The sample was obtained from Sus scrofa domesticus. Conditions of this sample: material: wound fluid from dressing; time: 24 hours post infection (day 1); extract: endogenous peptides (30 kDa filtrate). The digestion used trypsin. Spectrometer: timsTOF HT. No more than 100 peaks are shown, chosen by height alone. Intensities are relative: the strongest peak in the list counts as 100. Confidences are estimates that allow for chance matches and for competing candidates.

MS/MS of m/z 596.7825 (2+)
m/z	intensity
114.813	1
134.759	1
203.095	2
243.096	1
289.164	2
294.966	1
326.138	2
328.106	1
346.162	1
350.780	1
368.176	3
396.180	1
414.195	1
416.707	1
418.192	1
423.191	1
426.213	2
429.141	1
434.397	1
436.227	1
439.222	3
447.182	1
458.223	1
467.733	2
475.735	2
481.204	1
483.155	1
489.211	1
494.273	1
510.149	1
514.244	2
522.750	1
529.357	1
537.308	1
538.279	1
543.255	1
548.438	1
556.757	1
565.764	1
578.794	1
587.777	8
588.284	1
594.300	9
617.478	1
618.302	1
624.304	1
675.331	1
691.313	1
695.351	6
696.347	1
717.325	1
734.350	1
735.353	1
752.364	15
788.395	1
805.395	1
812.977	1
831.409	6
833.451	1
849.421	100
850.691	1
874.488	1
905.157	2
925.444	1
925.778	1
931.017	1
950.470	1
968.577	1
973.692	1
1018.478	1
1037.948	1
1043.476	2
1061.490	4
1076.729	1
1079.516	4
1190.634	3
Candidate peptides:
- (ac)-AETPGTGTFGGR	almost certain, 99%
Modifications: acetylation on the N-terminus
Matched intensity: 78%
Cleavages seen: 9 of 11
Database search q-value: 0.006
Source protein: Coagulation factor XIII A chain (F13A1, A0A8D0VKW7)
Residues: 2-13
Measured neutral mass: 1191.550 Da
Residues whose order the peaks leave open: G7-T8
Ion assignments:
y3 +GGR 289.16
y4 +F 436.23
y6 +GT 594.30
y7 +T 695.35
y8 +G 752.36
y9 +P 849.42
y10 +T 950.47
y10++ 475.74
y11 +E 1079.52
b2 +(ac)-AE 243.10
b11 1018.48
y8-H2O 734.35
y8-NH3++ 368.18
y9-H2O 831.41
y9-NH3++ 416.71
y11-H2O 1061.49
b3-H2O 326.14
b4-H2O 423.19
precursor-H2O++ 587.78
int. PGTGT 414.20
precursor-H2O++ isotope 588.28
y7 isotope 696.35
y8-H2O isotope 735.35